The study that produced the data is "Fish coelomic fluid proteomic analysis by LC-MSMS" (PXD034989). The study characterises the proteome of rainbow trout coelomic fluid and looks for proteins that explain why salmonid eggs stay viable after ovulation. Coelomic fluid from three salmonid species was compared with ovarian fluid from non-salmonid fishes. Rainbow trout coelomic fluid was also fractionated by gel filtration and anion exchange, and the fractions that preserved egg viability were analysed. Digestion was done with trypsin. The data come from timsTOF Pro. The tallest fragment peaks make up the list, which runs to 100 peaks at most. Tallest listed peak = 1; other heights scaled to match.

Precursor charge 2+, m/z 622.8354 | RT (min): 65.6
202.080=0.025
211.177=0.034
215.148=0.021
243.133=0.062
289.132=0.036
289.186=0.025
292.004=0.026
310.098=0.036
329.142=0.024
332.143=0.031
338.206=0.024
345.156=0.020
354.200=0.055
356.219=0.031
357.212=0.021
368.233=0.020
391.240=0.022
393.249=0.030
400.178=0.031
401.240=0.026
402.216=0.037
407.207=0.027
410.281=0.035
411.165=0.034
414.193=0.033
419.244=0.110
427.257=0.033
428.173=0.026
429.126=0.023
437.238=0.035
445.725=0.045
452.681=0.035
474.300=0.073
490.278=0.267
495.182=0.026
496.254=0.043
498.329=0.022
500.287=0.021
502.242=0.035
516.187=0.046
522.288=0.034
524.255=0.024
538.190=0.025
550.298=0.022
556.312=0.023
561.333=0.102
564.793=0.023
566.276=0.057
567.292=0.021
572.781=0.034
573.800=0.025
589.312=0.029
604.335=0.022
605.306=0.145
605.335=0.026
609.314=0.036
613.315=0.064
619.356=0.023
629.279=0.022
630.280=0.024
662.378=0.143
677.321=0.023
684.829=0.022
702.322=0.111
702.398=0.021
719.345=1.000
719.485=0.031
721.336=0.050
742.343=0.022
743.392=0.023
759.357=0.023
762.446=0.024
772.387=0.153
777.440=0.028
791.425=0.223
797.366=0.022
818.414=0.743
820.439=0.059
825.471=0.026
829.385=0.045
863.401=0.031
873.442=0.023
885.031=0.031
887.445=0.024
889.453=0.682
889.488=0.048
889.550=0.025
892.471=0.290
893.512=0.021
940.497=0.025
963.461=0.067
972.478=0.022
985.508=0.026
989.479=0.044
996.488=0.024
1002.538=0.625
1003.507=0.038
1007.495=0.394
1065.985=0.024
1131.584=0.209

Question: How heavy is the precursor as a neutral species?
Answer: It comes to 1243.656 Da, via (m/z − 1.00728) × 2.

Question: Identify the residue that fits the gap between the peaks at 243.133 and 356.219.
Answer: Peak-to-peak difference 113.086; matches leucine or isoleucine (L/I), residue mass 113.084.

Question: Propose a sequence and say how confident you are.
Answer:
#1 LELAVNDALMR (0.99)

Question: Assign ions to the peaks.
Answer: {"y6": 719.345, "y7": 818.414, "y8": 889.453, "y9": 1002.538, "y4": 490.278, "y10": 1131.584, "y5": 605.306, "y6-NH3": 702.322, "y3": 419.244, "b2": 243.133, "y3-NH3": 402.216, "y2-NH3": 289.132, "b4": 427.257, "b3": 356.219, "y9-NH3": 985.508, "int VND": 329.142, "b3-H2O": 338.206}

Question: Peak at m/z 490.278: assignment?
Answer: Identity of m/z 490.278: y4 - the last 4 residues (ALMR), charge 1+.

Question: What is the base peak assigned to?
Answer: The signal at m/z 719.345 corresponds to y6, namely the last 6 residues (NDALMR), charge 1+.